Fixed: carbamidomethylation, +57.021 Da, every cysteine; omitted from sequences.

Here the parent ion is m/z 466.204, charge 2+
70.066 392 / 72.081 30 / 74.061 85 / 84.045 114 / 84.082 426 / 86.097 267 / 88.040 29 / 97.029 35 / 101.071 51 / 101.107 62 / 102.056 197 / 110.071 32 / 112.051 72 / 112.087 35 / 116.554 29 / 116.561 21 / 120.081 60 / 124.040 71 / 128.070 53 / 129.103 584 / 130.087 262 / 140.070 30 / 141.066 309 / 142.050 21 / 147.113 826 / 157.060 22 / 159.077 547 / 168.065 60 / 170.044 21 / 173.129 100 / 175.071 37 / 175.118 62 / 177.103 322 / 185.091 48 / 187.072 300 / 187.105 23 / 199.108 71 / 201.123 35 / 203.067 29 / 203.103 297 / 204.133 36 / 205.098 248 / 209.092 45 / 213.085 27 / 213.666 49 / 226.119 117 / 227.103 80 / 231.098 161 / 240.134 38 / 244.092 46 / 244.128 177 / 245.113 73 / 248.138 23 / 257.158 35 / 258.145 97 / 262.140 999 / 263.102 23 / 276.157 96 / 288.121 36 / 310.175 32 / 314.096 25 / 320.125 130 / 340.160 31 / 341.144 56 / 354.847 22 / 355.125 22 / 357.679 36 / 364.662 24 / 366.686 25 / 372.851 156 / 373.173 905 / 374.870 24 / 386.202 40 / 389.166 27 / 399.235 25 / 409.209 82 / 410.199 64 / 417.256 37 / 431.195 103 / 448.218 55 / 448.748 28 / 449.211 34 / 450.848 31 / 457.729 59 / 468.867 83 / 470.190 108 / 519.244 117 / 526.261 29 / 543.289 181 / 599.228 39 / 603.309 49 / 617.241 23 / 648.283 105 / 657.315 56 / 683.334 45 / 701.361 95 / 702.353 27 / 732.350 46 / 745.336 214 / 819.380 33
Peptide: GEPENEEK, 98%
Modified residues: none
Calculated monoisotopic mass: 930.3931 Da
Cleavages seen: 5 of 7
Protein: Heterochromatin protein 1-binding protein 3 (HP1BP3, Q5SSJ5)
Species: Homo sapiens
Observed mass: 930.393 Da
Identified fragments:
ion	m/z
y1+	147.113
y2+	276.157
y4+	519.244
y5+	648.283
y6+	745.336
y6++	373.173
b2+	187.072
y1-H2O+	129.103
y1-NH3+	130.087
y2-H2O+	258.145
y6-NH3++	364.662
a2+	159.077
PEN internal	341.144
EPEN internal	470.190
Imm-P	70.066
Imm-E-H2O	84.045
Imm-K-NH3	84.082
Imm-K	101.107
Imm-E	102.056

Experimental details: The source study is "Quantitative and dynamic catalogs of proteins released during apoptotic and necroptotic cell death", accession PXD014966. The sample comes from Homo sapiens. Recorded for this sample: time: 1 h; method: label-free. enzyme=trypsin. Fragmentation was carried out by HCD.